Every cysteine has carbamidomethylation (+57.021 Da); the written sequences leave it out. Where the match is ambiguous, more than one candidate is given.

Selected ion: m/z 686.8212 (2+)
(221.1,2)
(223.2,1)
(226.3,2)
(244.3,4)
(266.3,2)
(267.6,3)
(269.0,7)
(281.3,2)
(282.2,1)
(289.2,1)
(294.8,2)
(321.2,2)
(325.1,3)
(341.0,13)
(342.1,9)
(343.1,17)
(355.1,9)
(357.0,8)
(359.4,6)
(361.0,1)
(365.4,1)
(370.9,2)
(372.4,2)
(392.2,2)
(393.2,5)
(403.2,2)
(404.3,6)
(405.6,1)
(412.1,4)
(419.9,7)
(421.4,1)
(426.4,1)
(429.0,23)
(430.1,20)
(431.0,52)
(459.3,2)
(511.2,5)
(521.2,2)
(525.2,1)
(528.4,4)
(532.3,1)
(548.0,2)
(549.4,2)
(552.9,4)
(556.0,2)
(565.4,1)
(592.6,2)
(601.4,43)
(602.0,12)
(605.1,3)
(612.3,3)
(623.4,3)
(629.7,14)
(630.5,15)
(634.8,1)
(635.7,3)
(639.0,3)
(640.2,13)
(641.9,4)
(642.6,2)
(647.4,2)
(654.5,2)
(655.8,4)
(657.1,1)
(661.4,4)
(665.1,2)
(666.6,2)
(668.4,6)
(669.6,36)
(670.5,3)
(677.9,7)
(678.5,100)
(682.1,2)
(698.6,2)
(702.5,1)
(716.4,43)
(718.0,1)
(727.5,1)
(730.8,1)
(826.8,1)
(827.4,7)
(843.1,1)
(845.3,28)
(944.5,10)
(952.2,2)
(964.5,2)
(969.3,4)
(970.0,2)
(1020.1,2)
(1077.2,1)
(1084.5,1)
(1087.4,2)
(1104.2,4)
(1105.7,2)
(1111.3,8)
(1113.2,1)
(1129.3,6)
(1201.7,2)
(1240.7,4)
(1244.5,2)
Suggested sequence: NGPCVEPSKCPK (confidence 99%)
Formula: C56H93N17O19S2
Calculated monoisotopic mass: 1371.6275 Da
Share of listed intensity explained: 33%
Cleavages seen: 8 of 11
Protein match: Papilin (X975_21234, A0A8X6QDY1)
Measured neutral mass: 1371.628 Da
Residues the ladder does not order: P7-K9, P11-K12
Peaks accounted for: y2 244.3, b3 269.0, y3 404.3, b4-NH3 412.1, b4 429.0, b5-NH3 511.2, y9 2+ 552.9, y10 2+ 601.4, y11 2+ 629.7, b6-NH3 640.2, p-H2O 2+ 677.9, y6 716.4, y7-H2O 827.4, y7 845.3, y8 944.5, b9 969.3, b10 1129.3

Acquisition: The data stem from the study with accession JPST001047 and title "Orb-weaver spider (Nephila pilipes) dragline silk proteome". The sample was prepared from Nephila pilipes. Recorded for this sample: material: dragline silk. Digestion: trypsin. MS used: LTQ Orbitrap. The fragment scans are low resolution (about ±0.5 m/z).